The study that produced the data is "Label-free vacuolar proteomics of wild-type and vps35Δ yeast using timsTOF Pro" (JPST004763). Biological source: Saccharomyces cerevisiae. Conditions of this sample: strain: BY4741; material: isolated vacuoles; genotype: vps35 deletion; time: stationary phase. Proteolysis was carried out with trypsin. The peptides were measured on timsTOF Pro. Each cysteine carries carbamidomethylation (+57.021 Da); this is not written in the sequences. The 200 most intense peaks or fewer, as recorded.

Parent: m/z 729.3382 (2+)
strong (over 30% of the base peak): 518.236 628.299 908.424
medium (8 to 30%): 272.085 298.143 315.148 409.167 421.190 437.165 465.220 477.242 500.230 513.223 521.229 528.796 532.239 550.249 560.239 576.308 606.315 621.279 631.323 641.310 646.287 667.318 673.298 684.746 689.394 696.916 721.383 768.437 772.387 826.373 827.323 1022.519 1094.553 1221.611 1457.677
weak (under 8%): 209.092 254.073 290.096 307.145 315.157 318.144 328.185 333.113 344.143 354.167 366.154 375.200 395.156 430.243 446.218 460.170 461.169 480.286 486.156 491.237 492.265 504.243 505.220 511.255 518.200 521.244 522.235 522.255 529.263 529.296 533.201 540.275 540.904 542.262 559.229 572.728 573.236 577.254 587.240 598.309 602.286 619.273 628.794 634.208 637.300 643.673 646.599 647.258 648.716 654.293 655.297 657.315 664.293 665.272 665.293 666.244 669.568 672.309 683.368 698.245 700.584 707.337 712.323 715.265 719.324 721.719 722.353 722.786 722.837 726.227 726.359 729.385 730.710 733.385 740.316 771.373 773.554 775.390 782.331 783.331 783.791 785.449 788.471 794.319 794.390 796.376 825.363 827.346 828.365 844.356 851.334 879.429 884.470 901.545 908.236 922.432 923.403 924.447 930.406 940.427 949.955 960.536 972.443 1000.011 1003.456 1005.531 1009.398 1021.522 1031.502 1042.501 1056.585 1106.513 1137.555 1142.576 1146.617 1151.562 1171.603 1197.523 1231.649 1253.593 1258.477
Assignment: SSDFINYLPNCK, very strong, 99%
Modifications: only the fixed ones
Chemical formula: C64H96N16O21S
Calculated mass: 1456.6657 Da
Error: -2.6 ppm
Share of listed intensity explained: 29%
Bond coverage: 8 of 11
Measured neutral mass: 1456.662 Da
Stretches of unproven order: S1-D3, C11-K12
Explained peaks: y_2 (307.15) | y_3 (421.19) | y_4 (518.24) | y_5 (631.32) | y_6 (794.39) | y_7 (908.42) | y_8 (1021.52) | y_8 2+ (511.26) | b_3 (290.10) | b_4 (437.17) | b_5 (550.25) | b_6 (664.29) | b_7 (827.35) | b_8 (940.43) | y_4-H2O (500.23) | y_9-NH3 (1151.56) | b_3-H2O (272.09) | b_5-H2O (532.24) | b_6-H2O (646.29) | b_6-NH3 (647.26) | b_8-H2O (922.43) | b_8-NH3 (923.40) | a_4 (409.17) | a_5 (522.26) | int. FIN (375.20)